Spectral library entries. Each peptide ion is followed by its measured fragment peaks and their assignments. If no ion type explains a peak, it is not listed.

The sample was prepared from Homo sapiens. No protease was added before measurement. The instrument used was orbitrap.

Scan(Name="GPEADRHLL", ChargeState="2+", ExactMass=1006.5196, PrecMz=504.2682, mass_to_charge=[70.0657,84.0448,86.0970,110.0716,127.0865,132.1017,155.0812,245.1853,251.1512,284.1239,538.3458,626.2900,653.3770,724.4099,735.3534,763.3433,848.4364,853.4503,876.4357,950.5046,1007.5302], intensity=[459,231,1000,188,363,255,289,70,101,83,81,74,116,314,210,614,434,327,415,188,714], label=["P immonium","E-H2O immonium","L/I immonium","H immonium","a2","y1","b2","y2","internal HL","b3","y4","b6","y5","y6","a7","b7","a8","y7","b8","y8","prec"])
Probability: 99%